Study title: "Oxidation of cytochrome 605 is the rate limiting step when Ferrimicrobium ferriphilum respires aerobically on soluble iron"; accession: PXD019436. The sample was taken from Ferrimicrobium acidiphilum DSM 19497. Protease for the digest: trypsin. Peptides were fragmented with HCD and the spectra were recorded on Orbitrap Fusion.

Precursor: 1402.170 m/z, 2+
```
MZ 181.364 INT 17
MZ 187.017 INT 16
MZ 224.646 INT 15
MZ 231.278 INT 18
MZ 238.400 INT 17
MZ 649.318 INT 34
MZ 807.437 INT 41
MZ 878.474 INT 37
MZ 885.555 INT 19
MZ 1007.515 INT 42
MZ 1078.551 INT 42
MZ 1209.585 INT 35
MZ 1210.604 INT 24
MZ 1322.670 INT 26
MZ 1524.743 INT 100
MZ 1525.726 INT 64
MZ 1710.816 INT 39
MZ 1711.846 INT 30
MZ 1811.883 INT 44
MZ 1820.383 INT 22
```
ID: FVSTDVVDETSVSN[Deamidated]LMAEASEFGVIR - 0.90
Share of listed intensity explained: 65%; Source protein: 3-oxoacyl-[acyl-carrier-protein] reductase FabG (fabG1, A0A0D8FXX1); Species: Ferrimicrobium acidiphilum; Measured neutral mass: 2802.325 Da; Stretches of unproven order: F1-V6, V7-E9, S11-V12, S13-N14, S20-R26
Matched peaks:
```
MZ 181.364 INT 17 unassigned
MZ 187.017 INT 16 unassigned
MZ 224.646 INT 15 unassigned
MZ 231.278 INT 18 unassigned
MZ 238.400 INT 17 unassigned
MZ 649.318 INT 34 b6
MZ 807.437 INT 41 y7
MZ 878.474 INT 37 y8
MZ 885.555 INT 19 unassigned
MZ 1007.515 INT 42 y9
MZ 1078.551 INT 42 y10
MZ 1209.585 INT 35 y11
MZ 1210.604 INT 24 unassigned
MZ 1322.670 INT 26 y12
MZ 1524.743 INT 100 y14
MZ 1525.726 INT 64 unassigned
MZ 1710.816 INT 39 y16
MZ 1711.846 INT 30 unassigned
MZ 1811.883 INT 44 y17
MZ 1820.383 INT 22 unassigned
```